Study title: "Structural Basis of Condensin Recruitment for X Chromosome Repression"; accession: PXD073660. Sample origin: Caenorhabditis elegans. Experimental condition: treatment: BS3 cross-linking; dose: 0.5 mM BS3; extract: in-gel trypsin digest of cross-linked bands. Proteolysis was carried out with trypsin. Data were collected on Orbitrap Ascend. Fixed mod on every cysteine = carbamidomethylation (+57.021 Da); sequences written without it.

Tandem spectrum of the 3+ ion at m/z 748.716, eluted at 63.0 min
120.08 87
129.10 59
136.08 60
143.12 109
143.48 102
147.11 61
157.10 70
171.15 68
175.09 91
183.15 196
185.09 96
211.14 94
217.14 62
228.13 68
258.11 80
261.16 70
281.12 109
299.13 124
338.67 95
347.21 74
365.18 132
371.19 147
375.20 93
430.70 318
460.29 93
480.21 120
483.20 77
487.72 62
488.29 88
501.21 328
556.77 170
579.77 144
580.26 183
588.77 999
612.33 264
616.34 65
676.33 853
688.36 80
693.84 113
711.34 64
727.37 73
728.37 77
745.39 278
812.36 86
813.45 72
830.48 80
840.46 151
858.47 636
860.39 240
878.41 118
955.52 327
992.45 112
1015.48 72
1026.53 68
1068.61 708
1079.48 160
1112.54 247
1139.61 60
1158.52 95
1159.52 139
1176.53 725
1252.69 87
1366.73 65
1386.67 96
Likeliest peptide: GLGFLQEIPIPSNW[Oxidation]PVDAM[Oxidation]K (0.90)
Theoretical neutral mass: 2243.1296 Da
Bond coverage: 15 of 19
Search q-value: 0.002
Protein match: Condensin complex subunit capg-1 (capg-1, G5EFJ4)
Location: 253-272
Organism: Caenorhabditis elegans
Observed mass: 2243.126 Da
Peak identities: y10++ = 588.77, y6+ = 676.33, y10+ = 1176.53, b10+ = 1068.61, b8+ = 858.47, internal PSNW[Oxidation] = 501.21, b9+ = 955.52, y7-H2O++ = 430.70, b7+ = 745.39, y6-CH4SO+ = 612.33, y10-CH4SO+ = 1112.54, y7-H2O+ = 860.39, internal IP-CO = 183.15, y10-NH3++ = 580.26, y10-CH4SO++ = 556.77, y9+ = 1079.48, b8-H2O+ = 840.46, internal LQE = 371.19, y10-H2O++ = 579.77, y10-NH3+ = 1159.52, y3+ = 365.18, internal PSN = 299.13, y4+ = 480.21, y7+ = 878.41, y12++ = 693.84, y8+ = 992.45, a2+ = 143.12, internal PSN-H2O = 281.12, internal PS = 185.09, y12+ = 1386.67, y10-H2O+ = 1158.52, y6++ = 338.67, internal IP = 211.14, b4+ = 375.20, a5+ = 460.29, b5+ = 488.29, b12+ = 1252.69, immonium F = 120.08, a8+ = 830.48, internal QE = 258.11, b7-NH3+ = 728.37, a4+ = 347.21, b7-H2O+ = 727.37, y9-CH4SO+ = 1015.48, internal FL = 261.16, internal PS-CO = 157.10, b3+ = 228.13, b13+ = 1366.73, b6+ = 616.34, internal PIPSNW[Oxidation] = 711.34, y8-H2O++ = 487.72, y1+ = 147.11, y1-H2O+ = 129.10